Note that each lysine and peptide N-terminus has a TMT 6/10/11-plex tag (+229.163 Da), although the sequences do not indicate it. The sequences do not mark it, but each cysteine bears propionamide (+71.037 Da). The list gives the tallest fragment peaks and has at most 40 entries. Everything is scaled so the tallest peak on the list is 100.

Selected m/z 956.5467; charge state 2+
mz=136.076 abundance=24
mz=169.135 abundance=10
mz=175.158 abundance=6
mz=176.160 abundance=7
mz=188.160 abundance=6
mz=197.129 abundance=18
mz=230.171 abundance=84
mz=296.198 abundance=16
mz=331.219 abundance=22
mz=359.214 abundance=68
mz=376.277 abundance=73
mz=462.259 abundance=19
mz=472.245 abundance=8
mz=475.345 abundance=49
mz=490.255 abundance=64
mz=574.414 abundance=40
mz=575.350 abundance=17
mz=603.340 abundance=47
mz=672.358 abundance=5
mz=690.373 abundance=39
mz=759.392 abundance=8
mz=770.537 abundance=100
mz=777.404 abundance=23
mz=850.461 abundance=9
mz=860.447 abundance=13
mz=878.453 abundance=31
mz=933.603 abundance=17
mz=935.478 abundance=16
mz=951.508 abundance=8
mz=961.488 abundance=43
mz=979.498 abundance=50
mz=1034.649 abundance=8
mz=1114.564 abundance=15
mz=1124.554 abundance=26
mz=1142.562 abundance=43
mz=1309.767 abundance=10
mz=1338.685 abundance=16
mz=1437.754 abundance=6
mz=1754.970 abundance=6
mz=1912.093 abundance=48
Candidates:
1. EMLSSTTYPVVVK: 99%
Formula: C81[13C]8H148N16[15N]2O25S; Monoisotopic mass: 1911.0793 Da; Explained intensity: 96%; Bonds covered: 11 of 12; Taxon: Mus musculus; Precursor neutral mass: 1911.079 Da; Residues whose order the peaks leave open: P9-V10
Annotation: y5 = 770.537, intact tag = 230.171, y1 = 376.277, b1 = 359.214, b2 = 490.255, b7 = 979.498, y2 = 475.345, p = 1912.093, b3 = 603.340, b7-H2O = 961.488, b8 = 1142.562, y3 = 574.414, b4 = 690.373, b6 = 878.453, b8-H2O = 1124.554, Y immonium = 136.076, b5 = 777.404, a1 = 331.219, a2 = 462.259, PV internal = 197.129, y6 = 933.603, a3 = 575.350, PVV internal = 296.198, b10 = 1338.685, a8 = 1114.564, b6-H2O = 860.447, y10 = 1309.767, PV-CO internal = 169.135, a6 = 850.461, y7 = 1034.649, b2-H2O = 472.245, a7 = 951.508, b5-H2O = 759.392, b11 = 1437.754, b4-H2O = 672.358

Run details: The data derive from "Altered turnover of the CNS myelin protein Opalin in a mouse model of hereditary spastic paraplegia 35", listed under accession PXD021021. Sampled organism(s): Mus musculus. Sample conditions: material: brain myelin; mixed conditions: wild type and FA2H knockout at 6, 13 and 17 months. Proteolytic enzyme: trypsin. Acquisition was done on LTQ Orbitrap Velos. Peaks come from MaxQuant's processed lists, in which most multiply charged fragments are given as 1+.